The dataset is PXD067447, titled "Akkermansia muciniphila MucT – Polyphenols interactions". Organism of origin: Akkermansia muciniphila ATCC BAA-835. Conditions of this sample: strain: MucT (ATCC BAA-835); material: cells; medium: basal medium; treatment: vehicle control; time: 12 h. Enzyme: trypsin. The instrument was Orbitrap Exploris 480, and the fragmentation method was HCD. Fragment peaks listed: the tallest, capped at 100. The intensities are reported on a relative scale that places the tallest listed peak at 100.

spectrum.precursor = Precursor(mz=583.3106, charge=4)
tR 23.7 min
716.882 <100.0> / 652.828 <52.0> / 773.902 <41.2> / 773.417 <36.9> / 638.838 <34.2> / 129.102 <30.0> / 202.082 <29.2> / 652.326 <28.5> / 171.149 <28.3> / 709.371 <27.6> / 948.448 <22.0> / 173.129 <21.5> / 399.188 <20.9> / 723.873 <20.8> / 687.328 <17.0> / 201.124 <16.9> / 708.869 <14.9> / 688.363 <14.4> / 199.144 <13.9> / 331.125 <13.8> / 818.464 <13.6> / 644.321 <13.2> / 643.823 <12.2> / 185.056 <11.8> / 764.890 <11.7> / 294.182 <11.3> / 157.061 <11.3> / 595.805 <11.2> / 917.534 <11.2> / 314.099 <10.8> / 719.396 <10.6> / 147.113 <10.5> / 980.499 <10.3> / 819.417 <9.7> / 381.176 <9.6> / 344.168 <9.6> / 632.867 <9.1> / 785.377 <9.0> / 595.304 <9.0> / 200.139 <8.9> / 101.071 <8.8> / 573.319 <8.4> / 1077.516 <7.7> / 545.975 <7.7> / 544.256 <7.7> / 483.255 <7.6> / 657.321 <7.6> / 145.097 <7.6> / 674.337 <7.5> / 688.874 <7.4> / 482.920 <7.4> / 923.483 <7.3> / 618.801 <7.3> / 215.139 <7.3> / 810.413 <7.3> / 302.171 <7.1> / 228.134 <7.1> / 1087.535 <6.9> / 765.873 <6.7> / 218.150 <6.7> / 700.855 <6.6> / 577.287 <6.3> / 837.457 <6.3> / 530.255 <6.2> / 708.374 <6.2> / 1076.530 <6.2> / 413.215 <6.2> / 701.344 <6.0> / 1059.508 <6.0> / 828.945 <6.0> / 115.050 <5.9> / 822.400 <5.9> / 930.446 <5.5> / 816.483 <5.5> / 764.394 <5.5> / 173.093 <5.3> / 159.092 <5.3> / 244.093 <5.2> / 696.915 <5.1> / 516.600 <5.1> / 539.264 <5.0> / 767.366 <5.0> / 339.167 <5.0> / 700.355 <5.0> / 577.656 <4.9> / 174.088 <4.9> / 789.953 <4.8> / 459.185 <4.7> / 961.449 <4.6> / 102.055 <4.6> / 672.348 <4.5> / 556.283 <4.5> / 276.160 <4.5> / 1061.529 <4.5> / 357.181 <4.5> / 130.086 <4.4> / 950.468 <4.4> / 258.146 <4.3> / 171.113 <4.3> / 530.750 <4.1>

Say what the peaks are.
m/z 101.071: imm Q
m/z 102.055: imm E
m/z 129.102: y1-H2O
m/z 130.086: y1-NH3
m/z 147.113: y1
m/z 171.149: a2
m/z 199.144: b2
m/z 200.139: y2-H2O
m/z 201.124: y2-NH3
m/z 218.150: y2
m/z 573.319: y10^2+
m/z 638.838: y11^2+
m/z 657.321: b7
m/z 688.363: y12^2+
m/z 708.374: y13-NH3^2+
m/z 716.882: y13^2+
m/z 767.366: b8-H2O
m/z 773.417: y14^2+
m/z 785.377: b8
m/z 828.945: y15-NH3^2+
m/z 837.457: y15^2+
m/z 923.483: y17^2+
m/z 980.499: y18^2+

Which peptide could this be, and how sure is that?
VVTANGDQLGVMNTRDALEKAK
Est. probability: 99%
Probably co-isolated: SNEINLQEFKMHEK/3 at m/z 582.95, with b2 202.082, b3 331.125, y3 413.215, y4 544.256, y5 672.348, y6 819.417